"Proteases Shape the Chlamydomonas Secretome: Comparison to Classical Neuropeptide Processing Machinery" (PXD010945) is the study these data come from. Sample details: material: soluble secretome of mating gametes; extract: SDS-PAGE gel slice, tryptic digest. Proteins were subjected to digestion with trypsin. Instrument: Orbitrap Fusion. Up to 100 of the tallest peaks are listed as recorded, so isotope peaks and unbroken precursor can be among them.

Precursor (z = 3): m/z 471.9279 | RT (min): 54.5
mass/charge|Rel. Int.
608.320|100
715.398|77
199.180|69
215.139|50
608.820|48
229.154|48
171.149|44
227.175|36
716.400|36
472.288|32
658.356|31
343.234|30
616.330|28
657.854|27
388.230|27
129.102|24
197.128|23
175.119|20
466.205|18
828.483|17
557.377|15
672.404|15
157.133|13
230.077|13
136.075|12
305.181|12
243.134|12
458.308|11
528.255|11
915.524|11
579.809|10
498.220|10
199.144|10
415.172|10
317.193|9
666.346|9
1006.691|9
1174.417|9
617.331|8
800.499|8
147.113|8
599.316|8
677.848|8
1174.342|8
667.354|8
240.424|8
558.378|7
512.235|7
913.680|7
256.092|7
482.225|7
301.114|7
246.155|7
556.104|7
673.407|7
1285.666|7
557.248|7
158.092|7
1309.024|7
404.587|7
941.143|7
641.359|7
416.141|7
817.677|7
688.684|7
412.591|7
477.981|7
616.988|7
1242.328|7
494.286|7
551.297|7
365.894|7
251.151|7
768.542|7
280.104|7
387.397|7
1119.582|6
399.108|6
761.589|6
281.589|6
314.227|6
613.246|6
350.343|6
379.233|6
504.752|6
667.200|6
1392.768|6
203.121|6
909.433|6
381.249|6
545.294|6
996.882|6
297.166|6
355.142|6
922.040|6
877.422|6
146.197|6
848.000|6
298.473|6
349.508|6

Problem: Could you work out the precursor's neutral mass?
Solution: 1412.762 Da, the result of (m/z minus 1.00728) times 3.

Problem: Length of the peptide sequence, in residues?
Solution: 14 residues.

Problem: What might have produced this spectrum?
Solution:
1) VVGGDADKDVAVLR [99%]

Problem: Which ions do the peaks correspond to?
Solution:
175.119 → y1
458.308 → y4
557.377 → y5
672.404 → y6
800.499 → y7
915.524 → y8
551.297 → y10++
579.809 → y11++
608.320 → y12++
657.854 → y13++
199.144 → b2
158.092 → y1-NH3
599.316 → y12-H2O++
171.149 → a2
230.077 → int GGD
301.114 → int GGDA
558.378 → y5 M+1
608.820 → y12++ M+1
658.356 → y13++ M+1
673.407 → y6 M+1
Likely interfering peptide: YNHLPAESLAAAR (3+), giving y2 246.155, y3 317.193, y4 388.230, b3 415.172, b4 528.255